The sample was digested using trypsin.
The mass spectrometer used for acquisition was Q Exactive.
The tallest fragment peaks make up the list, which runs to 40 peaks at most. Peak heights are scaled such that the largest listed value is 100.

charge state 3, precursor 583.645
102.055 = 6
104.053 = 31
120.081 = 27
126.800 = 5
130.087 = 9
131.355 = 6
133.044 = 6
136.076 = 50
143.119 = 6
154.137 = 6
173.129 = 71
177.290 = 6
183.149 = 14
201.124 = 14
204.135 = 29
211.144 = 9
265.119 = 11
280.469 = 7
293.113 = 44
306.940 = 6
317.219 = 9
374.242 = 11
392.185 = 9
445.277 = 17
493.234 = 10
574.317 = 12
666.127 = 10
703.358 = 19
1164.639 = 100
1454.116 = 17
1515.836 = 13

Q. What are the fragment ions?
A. 204.135 (y2), 317.219 (y3), 374.242 (y4), 445.277 (y5), 574.317 (y6), 703.358 (y7), 201.124 (b2), 493.234 (b4), 130.087 (y1-NH3), 173.129 (a2), 183.149 (int. PL-CO), 211.144 (int. PL), 265.119 (int. YE-CO), 293.113 (int. YE), 392.185 (int. YEV), 102.055 (imm(E)), 104.053 (imm(M)), 136.076 (imm(Y))

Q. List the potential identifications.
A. SIYEVPLMLEEAGLGK
Match probability: 99%